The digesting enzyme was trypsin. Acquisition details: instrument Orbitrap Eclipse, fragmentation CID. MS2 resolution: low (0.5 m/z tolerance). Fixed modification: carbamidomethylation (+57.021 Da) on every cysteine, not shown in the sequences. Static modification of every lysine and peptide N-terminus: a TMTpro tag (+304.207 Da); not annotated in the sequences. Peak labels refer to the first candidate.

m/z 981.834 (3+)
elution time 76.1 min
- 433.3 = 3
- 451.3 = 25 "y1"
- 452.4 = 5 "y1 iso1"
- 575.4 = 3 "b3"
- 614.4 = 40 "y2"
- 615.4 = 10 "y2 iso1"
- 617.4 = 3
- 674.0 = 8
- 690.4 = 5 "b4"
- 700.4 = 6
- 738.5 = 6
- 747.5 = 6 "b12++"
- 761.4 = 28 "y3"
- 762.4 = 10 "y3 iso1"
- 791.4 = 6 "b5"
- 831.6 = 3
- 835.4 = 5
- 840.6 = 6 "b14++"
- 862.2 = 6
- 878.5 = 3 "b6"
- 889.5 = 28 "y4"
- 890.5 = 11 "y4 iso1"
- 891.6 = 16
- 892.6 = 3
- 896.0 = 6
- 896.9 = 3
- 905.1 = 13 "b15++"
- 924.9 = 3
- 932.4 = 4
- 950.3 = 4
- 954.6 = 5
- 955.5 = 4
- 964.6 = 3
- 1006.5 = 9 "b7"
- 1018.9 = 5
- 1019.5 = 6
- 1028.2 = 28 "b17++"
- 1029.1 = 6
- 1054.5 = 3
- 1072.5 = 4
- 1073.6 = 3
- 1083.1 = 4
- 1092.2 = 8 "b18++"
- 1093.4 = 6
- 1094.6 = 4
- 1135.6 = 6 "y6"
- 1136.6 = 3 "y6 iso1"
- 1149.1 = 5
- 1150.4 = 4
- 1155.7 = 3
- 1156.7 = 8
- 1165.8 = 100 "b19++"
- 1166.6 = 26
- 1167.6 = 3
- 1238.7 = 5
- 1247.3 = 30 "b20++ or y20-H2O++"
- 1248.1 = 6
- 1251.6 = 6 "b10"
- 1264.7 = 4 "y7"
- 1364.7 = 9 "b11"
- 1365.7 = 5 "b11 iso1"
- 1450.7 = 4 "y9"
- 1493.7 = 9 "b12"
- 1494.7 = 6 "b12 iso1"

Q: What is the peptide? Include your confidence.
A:
#1 QAADTSQSGTLEGEEFVQFYK, probability 99%

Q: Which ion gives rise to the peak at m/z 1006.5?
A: The ion at m/z 1006.5 is b7, corresponding to the first 7 residues (QAADTSQ), charge 1+.

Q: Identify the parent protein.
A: 1-phosphatidylinositol 4,5-bisphosphate phosphodiesterase delta-4 (PLCD4, Q9BRC7), residues 180 to 200.